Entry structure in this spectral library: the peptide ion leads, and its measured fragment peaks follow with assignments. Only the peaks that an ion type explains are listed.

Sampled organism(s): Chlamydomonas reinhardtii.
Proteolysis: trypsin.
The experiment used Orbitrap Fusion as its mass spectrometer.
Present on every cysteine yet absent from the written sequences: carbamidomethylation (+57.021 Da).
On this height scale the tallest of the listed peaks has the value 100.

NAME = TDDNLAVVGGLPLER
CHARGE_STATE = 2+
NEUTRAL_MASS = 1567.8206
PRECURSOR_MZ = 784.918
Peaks
175.119 | 16 y1
217.081 | 7 b2
228.134 | 5 internal NL
299.171 | 4 internal NLA
343.162 | 4 internal DNL
345.104 | 5 internal DDN
414.195 | 4 internal DNLA
446.151 | 11 b4
497.271 | 13 y4-NH3
514.297 | 25 y4
542.207 | 5 b5-NH3
559.234 | 18 b5
612.258 | 6 b6-H2O
613.248 | 15 b6-NH3
630.273 | 6 b6
684.402 | 15 y6
729.344 | 6 b7
741.424 | 100 y7
840.491 | 95 y8
939.560 | 72 y9
1010.598 | 68 y10
1123.675 | 11 y11
Est. probability: 0.99